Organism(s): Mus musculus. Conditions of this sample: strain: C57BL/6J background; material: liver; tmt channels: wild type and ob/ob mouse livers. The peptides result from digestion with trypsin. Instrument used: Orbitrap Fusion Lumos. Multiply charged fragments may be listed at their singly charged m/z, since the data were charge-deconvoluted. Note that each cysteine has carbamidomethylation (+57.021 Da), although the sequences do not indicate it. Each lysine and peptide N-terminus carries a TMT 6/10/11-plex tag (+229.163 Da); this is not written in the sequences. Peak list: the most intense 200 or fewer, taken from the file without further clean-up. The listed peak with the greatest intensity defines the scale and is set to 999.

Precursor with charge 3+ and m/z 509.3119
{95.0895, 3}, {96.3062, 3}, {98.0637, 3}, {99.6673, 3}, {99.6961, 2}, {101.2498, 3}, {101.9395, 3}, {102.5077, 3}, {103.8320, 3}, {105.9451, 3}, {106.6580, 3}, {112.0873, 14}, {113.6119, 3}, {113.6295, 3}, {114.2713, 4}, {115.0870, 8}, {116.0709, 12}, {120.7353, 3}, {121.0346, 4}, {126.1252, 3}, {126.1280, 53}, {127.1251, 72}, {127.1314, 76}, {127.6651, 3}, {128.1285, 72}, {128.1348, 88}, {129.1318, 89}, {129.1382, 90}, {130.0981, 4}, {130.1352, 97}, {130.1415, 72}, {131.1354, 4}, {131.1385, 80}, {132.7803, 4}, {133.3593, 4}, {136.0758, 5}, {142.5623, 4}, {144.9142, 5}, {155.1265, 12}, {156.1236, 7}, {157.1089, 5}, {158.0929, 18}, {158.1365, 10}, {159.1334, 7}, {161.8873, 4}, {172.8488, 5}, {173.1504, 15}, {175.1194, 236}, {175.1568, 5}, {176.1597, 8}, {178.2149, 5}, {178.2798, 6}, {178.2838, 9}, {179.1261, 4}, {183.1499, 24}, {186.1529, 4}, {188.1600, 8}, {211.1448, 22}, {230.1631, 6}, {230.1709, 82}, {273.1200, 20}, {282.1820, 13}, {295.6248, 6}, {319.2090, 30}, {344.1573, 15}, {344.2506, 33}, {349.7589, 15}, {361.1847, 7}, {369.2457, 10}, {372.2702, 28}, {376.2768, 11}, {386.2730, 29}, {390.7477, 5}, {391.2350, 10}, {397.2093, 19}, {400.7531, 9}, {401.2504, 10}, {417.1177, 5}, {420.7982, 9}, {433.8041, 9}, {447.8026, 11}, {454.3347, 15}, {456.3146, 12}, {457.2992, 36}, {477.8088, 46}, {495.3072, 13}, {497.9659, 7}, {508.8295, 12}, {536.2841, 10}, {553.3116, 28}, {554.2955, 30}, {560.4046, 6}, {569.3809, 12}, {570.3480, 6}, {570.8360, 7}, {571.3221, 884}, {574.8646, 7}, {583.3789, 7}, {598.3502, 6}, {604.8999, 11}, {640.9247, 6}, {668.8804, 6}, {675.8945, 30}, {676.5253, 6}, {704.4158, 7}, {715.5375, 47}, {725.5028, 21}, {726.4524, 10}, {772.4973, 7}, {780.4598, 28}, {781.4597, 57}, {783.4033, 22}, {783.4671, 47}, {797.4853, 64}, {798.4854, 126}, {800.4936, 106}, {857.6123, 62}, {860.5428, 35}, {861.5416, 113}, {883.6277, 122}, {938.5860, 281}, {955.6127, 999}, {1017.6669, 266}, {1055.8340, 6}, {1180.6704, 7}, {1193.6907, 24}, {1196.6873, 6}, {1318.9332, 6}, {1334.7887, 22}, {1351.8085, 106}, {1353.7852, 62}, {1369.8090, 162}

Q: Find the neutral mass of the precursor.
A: 1524.914 Da; that is (m/z − 1.00728) times 3.

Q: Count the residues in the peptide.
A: 9 residues in total.

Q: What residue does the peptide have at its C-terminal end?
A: Arginine, i.e. R.

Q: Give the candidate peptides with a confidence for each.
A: RKPDPLADR
Certainty: 0.98
Other contenders: none

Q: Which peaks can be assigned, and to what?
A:
175.1194 → y1
361.1847 → y3
571.3221 → y5
783.4033 → y7
570.8360 → y8^2+
386.2730 → b1
372.2702 → b2^2+
420.7982 → b3^2+
955.6127 → b4
583.3789 → b6^2+
1351.8085 → b8
157.1089 → y1-18
158.0929 → y1-17
273.1200 → y2-17
344.1573 → y3-17
553.3116 → y5-18
554.2955 → y5-17
938.5860 → b4-17
574.8646 → b6-17^2+
1334.7887 → b8-17
715.5375 → a2
183.1499 → PL-28 internal
211.1448 → PL internal
282.1820 → PLA internal
397.2093 → DPLA internal
570.3480 → KPD internal
112.0873 → Imm-R-17
230.1709 → cleaved tag
126.1252 → tag reporter
126.1280 → tag reporter
127.1251 → tag reporter
127.1314 → tag reporter
128.1285 → tag reporter
128.1348 → tag reporter
129.1318 → tag reporter
129.1382 → tag reporter
130.1352 → tag reporter
130.1415 → tag reporter
131.1354 → tag reporter
131.1385 → tag reporter

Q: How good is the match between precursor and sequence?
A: Calculated m/z: 509.3120; error: -0.2 ppm.

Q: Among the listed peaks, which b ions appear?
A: b1, b2, b3, b4, b6 and b8.

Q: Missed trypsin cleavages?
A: 1 left uncut: after R1.

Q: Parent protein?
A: Solute carrier family 35 (UDP-N-acetylglucosamine (UDP-GlcNAc) transporter), member 3 (Slc35a3, E9Q3V2), residues 66 to 74.